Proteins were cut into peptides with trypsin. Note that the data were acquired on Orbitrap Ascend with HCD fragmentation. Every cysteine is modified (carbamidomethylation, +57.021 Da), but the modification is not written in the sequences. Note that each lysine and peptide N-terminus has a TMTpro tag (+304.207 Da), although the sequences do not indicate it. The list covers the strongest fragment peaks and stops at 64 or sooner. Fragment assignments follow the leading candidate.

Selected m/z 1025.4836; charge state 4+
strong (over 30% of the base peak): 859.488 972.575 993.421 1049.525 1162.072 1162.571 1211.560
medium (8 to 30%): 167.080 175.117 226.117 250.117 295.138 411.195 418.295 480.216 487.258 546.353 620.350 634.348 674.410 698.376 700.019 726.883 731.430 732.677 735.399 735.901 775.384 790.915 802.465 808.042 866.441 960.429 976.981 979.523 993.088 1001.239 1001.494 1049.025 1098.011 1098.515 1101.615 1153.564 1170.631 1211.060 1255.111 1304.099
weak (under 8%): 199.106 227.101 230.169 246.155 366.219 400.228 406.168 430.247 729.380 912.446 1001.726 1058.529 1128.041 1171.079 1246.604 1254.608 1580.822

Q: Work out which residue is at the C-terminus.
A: R, arginine.

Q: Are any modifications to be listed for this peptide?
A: Yes, it is modified: phosphorylation on S9 and phosphorylation on S20.

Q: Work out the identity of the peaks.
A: y1+ +R 175.117, y3+ +PQ 400.228, y4+ +S 487.258, y6+ +LE 729.380, y7+ +H 866.441, y8+ +L 979.523, y19++ 1098.011, y21++ +PE 1211.060, b1+ +L 418.295, b2+ +Q 546.353, b3+ +Q 674.410, b4+ +G 731.430, b5+ +A 802.465, b6+ +G 859.488, b7+ +L 972.575, b8+ +E 1101.615, y19-H3PO4++ 1049.025, y21-H3PO4++ 1162.072, y23-H3PO4++ 1254.608, b9-H3PO4+ 1170.631, b13-H3PO4+ 1580.822, int. PGA 226.117, int. PQGQ 411.195, y19-H3PO4++ iso1 1049.525, y19++ iso1 1098.515, y21-H3PO4++ iso1 1162.571, y21++ iso1 1211.560

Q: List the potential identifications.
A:
* LQQGAGLES[Phospho]PQGQPEPGAAS[Phospho]PQRQQDLHLESPQR 0.99

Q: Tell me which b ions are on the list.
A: b1, b2, b3, b4, b5, b6, b7 and b8.

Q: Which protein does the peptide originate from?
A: Coiled-coil domain-containing protein 86 (CCDC86, Q9H6F5, Homo sapiens), residues 72 to 105.

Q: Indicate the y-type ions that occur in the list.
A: y1, y3, y4, y6, y7, y8, y19 and y21.